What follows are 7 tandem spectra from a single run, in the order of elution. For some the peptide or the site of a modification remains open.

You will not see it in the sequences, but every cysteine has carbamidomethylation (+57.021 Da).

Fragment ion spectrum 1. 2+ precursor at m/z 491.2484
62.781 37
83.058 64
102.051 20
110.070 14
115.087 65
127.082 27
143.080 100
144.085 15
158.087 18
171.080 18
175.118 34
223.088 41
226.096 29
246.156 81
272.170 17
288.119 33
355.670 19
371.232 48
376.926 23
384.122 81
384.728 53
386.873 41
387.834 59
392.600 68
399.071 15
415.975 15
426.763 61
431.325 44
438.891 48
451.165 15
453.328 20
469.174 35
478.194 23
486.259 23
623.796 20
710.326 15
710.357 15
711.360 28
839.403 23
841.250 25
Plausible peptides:
* AAESHDVPR | highly likely
Mods: none
Formula: C40H64N14O15
Bonds covered: 6 of 8
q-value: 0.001
Source protein: Complex I NDUFA9 subunit family protein (HFX_2262, I3R6U0)
Protein's organism: Haloferax mediterranei
Fragment assignments: H immonium 110.070, a2 115.087, b2 143.080, b2 13C 144.085, y1 175.118, y2 272.170, internal AES 288.119, y3 371.232, b5-H2O 478.194, y4 486.259, y6 710.357, y7 839.403

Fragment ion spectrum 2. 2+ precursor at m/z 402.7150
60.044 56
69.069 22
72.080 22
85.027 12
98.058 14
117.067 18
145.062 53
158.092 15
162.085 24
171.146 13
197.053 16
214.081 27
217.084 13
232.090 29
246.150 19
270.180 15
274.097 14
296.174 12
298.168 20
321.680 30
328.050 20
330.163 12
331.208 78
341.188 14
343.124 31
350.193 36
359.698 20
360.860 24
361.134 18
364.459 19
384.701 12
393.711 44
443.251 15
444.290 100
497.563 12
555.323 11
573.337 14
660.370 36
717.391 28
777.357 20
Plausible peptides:
* SGSELGVR | almost certain
Mods: none
Formula: C32H57N11O13
Bonds covered: 5 of 7
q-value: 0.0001
Source protein: Phosphodiesterase (HFX_1589, I3R4Y5)
Protein's organism: Haloferax mediterranei
Fragment assignments: a1 60.044, V immonium 72.080, a2 117.067, b2 145.062, y1-NH3 158.092, b3-H2O 214.081, b3 232.090, internal LGV 270.180, y6-H2O++ 321.680, internal SEL 330.163, y3 331.208, b4-H2O 343.124, y7-H2O++ 350.193, b4 361.134, parent-H2O++ 393.711, y4 444.290, y5-H2O 555.323, y5 573.337, y6 660.370, y7 717.391

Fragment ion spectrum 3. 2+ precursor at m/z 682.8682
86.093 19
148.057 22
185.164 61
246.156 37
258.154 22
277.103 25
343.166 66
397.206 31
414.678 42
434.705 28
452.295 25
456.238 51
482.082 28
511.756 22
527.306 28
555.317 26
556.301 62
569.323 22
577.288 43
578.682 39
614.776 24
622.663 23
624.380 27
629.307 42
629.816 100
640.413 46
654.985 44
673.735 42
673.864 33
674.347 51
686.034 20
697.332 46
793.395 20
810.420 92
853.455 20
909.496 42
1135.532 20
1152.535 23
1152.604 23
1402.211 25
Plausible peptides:
* LVDQVIGQEHAR | highly likely
Mods: none
Formula: C58H97N19O19
Bonds covered: 4 of 11
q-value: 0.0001
Source protein: Archaeal Lon protease (lonB, I3R2K5)
Protein's organism: Haloferax mediterranei
Fragment assignments: a2 185.164, y2 246.156, y7-NH3++ 397.206, b4 456.238, b5 555.317, parent-H2O++ 673.864, parent-NH3++ 674.347, y6 697.332, y7-NH3 793.395, y7 810.420, y8 909.496, y10-NH3 1135.532

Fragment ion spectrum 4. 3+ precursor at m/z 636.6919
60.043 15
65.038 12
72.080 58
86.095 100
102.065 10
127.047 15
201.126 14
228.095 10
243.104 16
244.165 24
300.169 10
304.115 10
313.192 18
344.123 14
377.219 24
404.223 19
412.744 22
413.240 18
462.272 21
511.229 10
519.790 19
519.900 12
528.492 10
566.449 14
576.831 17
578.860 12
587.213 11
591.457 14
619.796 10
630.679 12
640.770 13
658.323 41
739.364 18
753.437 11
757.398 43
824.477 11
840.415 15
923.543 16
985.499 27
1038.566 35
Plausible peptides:
* RLIQNQAVDIVAPDMPK | highly likely
Mods: none
Formula: C83H142N24O25S
Bonds covered: 8 of 16
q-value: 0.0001
Source protein: Gluconate dehydratase (gnaD, I3R4V0)
Protein's organism: Haloferax mediterranei
Fragment assignments: V immonium 72.080, L/I immonium 86.095, y2 244.165, b5++ 313.192, b6++ 377.219, b7-NH3++ 404.223, b7++ 412.744, b8++ 462.272, b9++ 519.790, parent-H2O+++ 630.679, y6 658.323, b6 753.437, y7 757.398, b7 824.477, b8 923.543, y9 985.499, b9 1038.566

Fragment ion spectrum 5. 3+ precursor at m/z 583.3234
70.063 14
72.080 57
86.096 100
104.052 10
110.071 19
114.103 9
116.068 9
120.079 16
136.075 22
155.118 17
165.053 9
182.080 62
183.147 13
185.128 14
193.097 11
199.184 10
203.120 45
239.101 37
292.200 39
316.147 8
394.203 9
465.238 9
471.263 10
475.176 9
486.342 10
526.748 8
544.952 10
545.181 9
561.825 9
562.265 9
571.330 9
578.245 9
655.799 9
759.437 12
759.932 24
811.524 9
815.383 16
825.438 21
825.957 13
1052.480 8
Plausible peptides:
* VMNDLHEVGGIPIVVR | highly likely
Mods: none
Formula: C77H130N22O22S
Bonds covered: 4 of 15
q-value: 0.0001
Source protein: Dihydroxy-acid dehydratase (ilvD, I3R7Y5)
Protein's organism: Haloferax mediterranei
Fragment assignments: P immonium 70.063, V immonium 72.080, L/I immonium 86.096, M immonium 104.052, H immonium 110.071, a2 203.120, y5++ 292.200, y4 486.342, b10++ 526.748, y14++ 759.437, b10 1052.480

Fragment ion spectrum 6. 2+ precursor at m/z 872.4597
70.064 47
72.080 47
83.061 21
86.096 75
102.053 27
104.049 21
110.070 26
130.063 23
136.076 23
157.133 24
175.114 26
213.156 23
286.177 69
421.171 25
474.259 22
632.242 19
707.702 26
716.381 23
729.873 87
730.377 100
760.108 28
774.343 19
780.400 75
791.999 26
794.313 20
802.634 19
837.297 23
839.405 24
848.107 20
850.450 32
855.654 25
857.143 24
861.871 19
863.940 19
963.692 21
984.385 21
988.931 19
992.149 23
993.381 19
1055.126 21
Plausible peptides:
* ALTPTWMNLEIEAVR | highly likely
Mods: none
Formula: C78H126N20O23S
Bonds covered: 4 of 14
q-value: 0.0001
Source protein: Cyclase (HFX_1804, I3R5J8)
Protein's organism: Haloferax mediterranei
Fragment assignments: P immonium 70.064, V immonium 72.080, L/I immonium 86.096, a2 157.133, b3 286.177, y4 474.259, y6 716.381, y12++ 729.873, y12++ 13C 730.377, y13++ 780.400, parent-NH3++ 863.940

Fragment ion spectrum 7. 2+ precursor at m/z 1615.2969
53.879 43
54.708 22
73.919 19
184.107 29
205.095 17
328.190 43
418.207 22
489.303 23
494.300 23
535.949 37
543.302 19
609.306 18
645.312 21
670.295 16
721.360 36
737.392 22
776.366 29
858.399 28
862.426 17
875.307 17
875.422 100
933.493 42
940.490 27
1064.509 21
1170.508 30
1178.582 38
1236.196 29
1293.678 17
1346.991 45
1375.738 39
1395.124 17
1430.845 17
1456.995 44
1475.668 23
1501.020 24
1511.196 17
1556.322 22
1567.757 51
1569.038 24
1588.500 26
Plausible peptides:
* AVTDAFGNVPSEFLDVGFALMDPVENFVTK | about even
Fragment assignments: internal FGNV 418.207, y4 494.300, y6 737.392, b8 776.366, b9-NH3 858.399, b9 875.422, y8 933.493, y14 1567.757

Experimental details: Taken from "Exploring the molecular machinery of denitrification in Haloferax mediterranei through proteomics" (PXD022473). The sample was taken from Haloferax mediterranei ATCC 33500. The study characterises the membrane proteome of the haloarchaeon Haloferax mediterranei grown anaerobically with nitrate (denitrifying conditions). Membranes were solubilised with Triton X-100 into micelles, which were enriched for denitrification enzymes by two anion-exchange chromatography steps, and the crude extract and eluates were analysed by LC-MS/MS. Experimental condition: strain: R-4 (ATCC 33500); material: membrane fraction (detergent micelles); genotype: wild type; treatment: anaerobic with 50 mM nitrate (denitrifying); time: 6 days anaerobic incubation; medium: 20% salt water with 0.5% yeast extract; extract: Triton X-100 solubilised membrane proteins; method: reversed-phase peptide LC, positive ESI QTOF, Auto MS/MS. Digestion: trypsin. Fragmentation method: CID.